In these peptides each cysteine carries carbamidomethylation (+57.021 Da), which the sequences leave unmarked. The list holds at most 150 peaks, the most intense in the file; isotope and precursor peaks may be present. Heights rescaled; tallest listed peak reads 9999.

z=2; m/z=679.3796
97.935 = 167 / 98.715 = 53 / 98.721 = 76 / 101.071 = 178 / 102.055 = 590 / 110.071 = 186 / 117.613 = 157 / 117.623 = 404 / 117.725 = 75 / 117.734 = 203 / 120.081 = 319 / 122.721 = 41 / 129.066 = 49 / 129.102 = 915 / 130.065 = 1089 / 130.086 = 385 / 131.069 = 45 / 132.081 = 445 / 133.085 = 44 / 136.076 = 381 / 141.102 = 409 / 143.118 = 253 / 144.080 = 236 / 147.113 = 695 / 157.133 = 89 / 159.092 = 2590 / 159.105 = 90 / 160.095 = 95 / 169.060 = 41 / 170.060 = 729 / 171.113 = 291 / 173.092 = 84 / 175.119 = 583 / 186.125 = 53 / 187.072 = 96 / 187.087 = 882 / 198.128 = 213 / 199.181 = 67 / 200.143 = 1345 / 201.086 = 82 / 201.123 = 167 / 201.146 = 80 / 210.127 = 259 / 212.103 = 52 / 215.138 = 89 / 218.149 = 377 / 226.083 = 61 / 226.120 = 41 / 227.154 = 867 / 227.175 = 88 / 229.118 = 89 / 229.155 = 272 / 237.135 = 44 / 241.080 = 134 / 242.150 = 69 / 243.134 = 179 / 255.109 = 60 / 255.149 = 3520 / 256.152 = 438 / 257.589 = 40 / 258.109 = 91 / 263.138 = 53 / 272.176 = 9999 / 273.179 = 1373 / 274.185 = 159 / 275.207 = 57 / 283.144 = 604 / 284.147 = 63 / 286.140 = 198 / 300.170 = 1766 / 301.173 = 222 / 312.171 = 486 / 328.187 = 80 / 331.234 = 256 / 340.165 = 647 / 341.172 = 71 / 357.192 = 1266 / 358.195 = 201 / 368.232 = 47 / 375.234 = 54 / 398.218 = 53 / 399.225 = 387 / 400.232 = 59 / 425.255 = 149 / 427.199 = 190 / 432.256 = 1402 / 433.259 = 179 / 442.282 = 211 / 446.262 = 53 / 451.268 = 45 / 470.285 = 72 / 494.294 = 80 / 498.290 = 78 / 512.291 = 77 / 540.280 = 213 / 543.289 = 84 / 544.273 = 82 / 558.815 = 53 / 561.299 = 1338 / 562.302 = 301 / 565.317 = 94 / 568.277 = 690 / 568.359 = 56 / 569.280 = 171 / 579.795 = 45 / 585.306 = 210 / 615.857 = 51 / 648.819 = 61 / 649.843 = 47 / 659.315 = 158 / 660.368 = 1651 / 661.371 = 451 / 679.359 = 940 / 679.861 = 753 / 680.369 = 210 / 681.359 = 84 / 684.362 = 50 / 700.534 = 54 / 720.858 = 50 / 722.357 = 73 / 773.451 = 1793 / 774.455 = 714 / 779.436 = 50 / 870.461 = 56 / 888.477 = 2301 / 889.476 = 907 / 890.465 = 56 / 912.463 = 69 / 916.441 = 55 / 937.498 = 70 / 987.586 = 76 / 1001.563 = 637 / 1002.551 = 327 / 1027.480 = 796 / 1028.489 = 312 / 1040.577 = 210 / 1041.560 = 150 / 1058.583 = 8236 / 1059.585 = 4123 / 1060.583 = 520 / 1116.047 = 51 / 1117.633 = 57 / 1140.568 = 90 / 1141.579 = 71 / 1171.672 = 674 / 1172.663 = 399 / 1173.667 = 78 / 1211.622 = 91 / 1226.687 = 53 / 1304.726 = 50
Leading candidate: WIGLDLVEGTVR [99%]
Molecular formula: C62H100N16O18 | Precursor mass error: +3.3 ppm | Intensity explained: 63% | Bond coverage: 10 of 11 | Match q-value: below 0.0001 | Source protein: T-complex protein 1 subunit alpha (NEMVEDRAFT_v1g109595, A7S924) | Taxon: Nematostella vectensis | Order not fixed by the main ion series: T10-V11
Assignments: 272.176 is a2, 1058.583 is y10, 1059.585 is y10 isotope, 159.092 is imm(W), 888.477 is y8, 773.451 is y7, 300.170 is b2, 660.368 is y6, 432.256 is y4, 273.179 is a2 isotope, 561.299 is y5, 357.192 is b3, 889.476 is y8 isotope, 774.455 is y7 isotope, 1171.672 is y11, 1001.563 is y9, 102.055 is imm(E), 175.119 is y1, 1060.583 is y10 2nd isotope, 661.371 is y6 isotope, 399.225 is internal-IGLD, 562.302 is y5 isotope, 171.113 is internal-IG, 143.118 is internal-IG-CO, 301.173 is b2 isotope, 585.306 is b5, 1040.577 is y10-H2O, 358.195 is b3 isotope, 286.140 is internal-GLD, 433.259 is y4 isotope, 201.123 is internal-TV, 274.185 is a2 2nd isotope, 1041.560 is y10-NH3, 187.072 is internal-EG, 160.095 is imm(W) isotope, 229.118 is internal-LD, 543.289 is y5-H2O, 544.273 is y5-NH3, 328.187 is internal-DLV, 400.232 is internal-IGLD isotope, 870.461 is y8-H2O, 375.234 is y3, 169.060 is internal-EG-H2O

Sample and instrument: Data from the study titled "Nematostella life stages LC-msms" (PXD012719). Organism: Nematostella vectensis. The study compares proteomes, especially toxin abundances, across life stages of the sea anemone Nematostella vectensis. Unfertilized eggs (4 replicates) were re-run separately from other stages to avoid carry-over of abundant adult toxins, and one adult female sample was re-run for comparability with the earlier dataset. Proteolysis: trypsin. The instrument was Q Exactive, and the fragmentation method was HCD.